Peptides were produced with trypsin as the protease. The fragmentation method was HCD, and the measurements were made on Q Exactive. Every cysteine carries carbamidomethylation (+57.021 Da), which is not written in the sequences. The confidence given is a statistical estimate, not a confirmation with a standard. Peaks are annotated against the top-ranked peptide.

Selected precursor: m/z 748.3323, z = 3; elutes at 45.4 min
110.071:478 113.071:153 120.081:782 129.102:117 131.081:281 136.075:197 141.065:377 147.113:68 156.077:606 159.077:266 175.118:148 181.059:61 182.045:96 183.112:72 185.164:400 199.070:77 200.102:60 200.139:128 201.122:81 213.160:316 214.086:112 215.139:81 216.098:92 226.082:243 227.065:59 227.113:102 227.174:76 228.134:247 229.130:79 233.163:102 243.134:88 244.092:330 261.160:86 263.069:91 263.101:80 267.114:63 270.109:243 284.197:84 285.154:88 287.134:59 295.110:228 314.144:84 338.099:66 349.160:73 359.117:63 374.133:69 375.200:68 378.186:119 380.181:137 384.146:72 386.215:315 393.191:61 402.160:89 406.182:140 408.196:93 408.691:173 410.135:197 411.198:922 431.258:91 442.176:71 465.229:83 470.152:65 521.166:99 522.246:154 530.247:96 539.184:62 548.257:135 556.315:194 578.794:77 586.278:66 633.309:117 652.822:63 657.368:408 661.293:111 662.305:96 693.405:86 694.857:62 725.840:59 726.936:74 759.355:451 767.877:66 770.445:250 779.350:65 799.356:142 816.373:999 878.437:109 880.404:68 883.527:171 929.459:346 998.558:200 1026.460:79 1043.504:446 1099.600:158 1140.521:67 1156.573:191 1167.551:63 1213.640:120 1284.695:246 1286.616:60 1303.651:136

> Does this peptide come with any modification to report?
Yes, the peptide has oxidation on M8.

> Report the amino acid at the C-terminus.
Histidine, symbol H.

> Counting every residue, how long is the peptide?
20 residues long.

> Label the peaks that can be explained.
y8 = 816.373, y4 = 411.198, Imm-F = 120.081, y1 = 156.077, Imm-H = 110.071, y7 = 759.355, y10 = 1043.504, b2-H2O = 141.065, y9 = 929.459, EN internal = 244.092, a2 = 131.081, b2 = 159.077, LN internal = 228.134, EN-H2O internal = 226.082, b3-H2O = 270.109, FM(ox) internal = 295.110, DFM(ox) internal = 410.135, y11 = 1156.573, y8²⁺ = 408.691, y10²⁺ = 522.246, y8-NH3 = 799.356, GPNH internal = 406.182, y7²⁺ = 380.181, y12 = 1303.651, y5 = 548.257, LN-CO internal = 200.139, FL-CO internal = 233.163, y2 = 227.113, y5-H2O = 530.247, y6 = 662.305, M(ox)FL internal = 408.196, EN-CO internal = 216.098, b4 = 402.160, NLG internal = 285.154, FL internal = 261.160, y3 = 314.144, y9²⁺ = 465.229, DF internal = 263.101, y10-NH3 = 1026.460, y11²⁺ = 578.794, PNH internal = 349.160, b4-H2O = 384.146, FM(ox)F internal = 442.176, FLN internal = 375.200, NED internal = 359.117, FM(ox)-CO internal = 267.114, EDFM(ox) internal = 539.184, y4-H2O = 393.191, y12-NH3 = 1286.616, y13²⁺ = 725.840

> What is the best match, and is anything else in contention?
GTENEDFM(ox)FLNLGPNHPSAH (very high, 99%)